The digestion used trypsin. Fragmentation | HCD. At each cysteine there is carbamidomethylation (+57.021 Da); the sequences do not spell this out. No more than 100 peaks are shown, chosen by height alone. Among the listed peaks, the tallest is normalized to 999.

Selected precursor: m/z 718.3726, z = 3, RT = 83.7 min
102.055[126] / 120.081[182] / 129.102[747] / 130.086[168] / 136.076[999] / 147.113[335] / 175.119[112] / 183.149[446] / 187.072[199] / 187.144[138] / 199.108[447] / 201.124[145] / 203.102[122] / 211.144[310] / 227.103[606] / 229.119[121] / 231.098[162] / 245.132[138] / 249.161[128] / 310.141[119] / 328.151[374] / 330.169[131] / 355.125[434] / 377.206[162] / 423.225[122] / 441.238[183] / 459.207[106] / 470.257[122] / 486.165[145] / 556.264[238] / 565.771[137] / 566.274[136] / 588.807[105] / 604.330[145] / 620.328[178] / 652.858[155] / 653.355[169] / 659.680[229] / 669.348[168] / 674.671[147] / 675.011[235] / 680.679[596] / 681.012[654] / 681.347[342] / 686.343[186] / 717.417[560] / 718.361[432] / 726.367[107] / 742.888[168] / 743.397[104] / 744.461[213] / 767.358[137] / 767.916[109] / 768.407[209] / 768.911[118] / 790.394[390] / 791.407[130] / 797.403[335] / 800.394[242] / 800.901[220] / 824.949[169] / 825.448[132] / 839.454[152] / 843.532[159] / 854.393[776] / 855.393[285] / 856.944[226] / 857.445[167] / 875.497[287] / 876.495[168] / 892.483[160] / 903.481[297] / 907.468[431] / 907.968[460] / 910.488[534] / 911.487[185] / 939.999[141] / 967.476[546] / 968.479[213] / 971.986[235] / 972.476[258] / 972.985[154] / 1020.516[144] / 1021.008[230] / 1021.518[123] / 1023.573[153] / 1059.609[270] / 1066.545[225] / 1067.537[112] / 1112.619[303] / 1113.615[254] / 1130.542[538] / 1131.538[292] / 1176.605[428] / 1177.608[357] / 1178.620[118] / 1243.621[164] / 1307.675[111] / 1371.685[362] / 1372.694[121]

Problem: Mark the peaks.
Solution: [(102.055, "immonium E"), (129.102, "y1-H2O"), (130.086, "y1-NH3"), (136.076, "immonium Y"), (147.113, "y1"), (183.149, "a2"), (199.108, "int. PE-CO"), (201.124, "int. LS"), (203.102, "int. ET-CO"), (211.144, "b2"), (227.103, "int. PE"), (229.119, "int. ID"), (231.098, "int. ET"), (310.141, "int. PET-H2O"), (328.151, "int. PET"), (330.169, "int. TID"), (377.206, "y3"), (423.225, "b4-H2O"), (441.238, "b4"), (459.207, "int. ETID"), (556.264, "int. PETID"), (565.771, "y9(2+)"), (566.274, "y9(2+)+i"), (620.328, "y5"), (669.348, "b6"), (680.679, "y18(3+)"), (681.012, "y18(3+)+i"), (681.347, "y18(3+)+2i"), (686.343, "y12(2+)"), (742.888, "y13(2+)"), (767.358, "y6"), (768.407, "y14-CH4SO(2+)"), (768.911, "y14-CH4SO(2+)+i"), (790.394, "y7-CH4SO"), (800.394, "y14(2+)"), (800.901, "y14(2+)+i"), (824.949, "y15-CH4SO(2+)"), (825.448, "y15-CH4SO(2+)+i"), (839.454, "b8"), (854.393, "y7"), (855.393, "y7+i"), (856.944, "y15(2+)"), (857.445, "y15(2+)+i"), (892.483, "b9-H2O"), (903.481, "y8-CH4SO"), (907.468, "y16(2+)"), (907.968, "y16(2+)+i"), (910.488, "b9"), (911.487, "b9+i"), (967.476, "y8"), (968.479, "y8+i"), (971.986, "y17(2+)"), (1020.516, "y18(2+)"), (1023.573, "b10"), (1066.545, "y9-CH4SO"), (1130.542, "y9"), (1131.538, "y9+i"), (1243.621, "y10"), (1371.685, "y12"), (1372.694, "y12+i")]

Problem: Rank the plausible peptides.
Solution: LPETIDLGALYLSM(ox)KDTEK
Estimated confidence: confident, 99%